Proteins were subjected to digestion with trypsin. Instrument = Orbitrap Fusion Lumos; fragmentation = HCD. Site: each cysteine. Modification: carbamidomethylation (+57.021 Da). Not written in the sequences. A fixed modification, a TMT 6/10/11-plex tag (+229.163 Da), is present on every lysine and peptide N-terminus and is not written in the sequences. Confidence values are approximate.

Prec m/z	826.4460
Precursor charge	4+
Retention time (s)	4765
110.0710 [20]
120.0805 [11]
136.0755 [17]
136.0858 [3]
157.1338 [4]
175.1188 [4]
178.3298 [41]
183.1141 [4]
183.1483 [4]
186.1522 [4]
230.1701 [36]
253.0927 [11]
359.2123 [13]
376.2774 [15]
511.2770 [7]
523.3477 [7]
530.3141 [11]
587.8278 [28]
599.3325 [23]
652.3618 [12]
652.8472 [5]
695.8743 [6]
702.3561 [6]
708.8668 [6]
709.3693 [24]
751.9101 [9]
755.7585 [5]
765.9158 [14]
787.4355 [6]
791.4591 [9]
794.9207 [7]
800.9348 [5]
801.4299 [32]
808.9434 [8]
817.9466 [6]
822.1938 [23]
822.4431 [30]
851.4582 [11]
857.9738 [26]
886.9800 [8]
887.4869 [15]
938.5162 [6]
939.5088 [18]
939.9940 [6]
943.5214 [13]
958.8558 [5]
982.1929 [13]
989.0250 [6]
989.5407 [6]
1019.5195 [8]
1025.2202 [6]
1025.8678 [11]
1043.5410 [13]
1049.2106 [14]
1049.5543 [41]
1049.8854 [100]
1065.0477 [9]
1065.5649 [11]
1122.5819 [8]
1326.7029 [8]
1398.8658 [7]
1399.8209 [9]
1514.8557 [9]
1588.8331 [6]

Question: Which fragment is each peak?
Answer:
120.0805	F immonium
136.0755	Y immonium
230.1701	cleaved tag
359.2123	b1
376.2774	y1
523.3477	y2
530.3141	b6^2
587.8278	b7^2
599.3325	y7^2
702.3561	b5
709.3693	b9^2
765.9158	b10^2
791.4591	y4-NH3
794.9207	y10^2
801.4299	b11^2
822.1938	parent-NH3^4
822.4431	parent-NH3^4 M+1
851.4582	y11^2
857.9738	b12^2
886.9800	y12^2
887.4869	y12^2 M+1
939.5088	b13^2
943.5214	y13^2
982.1929	y21^3
1122.5819	y16^2
1326.7029	y8
1588.8331	y10

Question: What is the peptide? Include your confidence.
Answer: EAGSQKDENLALYVENQFREFK
Probability: 99%

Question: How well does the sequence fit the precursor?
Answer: We calculate m/z 826.4461, so the error is -0.1 ppm.

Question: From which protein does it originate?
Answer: Transferrin receptor protein 1 (TFRC, P02786), residues 156 to 177.

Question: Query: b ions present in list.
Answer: b1, b5, b6, b7, b9, b10, b11, b12 and b13.

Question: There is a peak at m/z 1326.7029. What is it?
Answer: m/z 1326.7029, ion y8, the last 8 residues (ENQFREFK), charge 1+.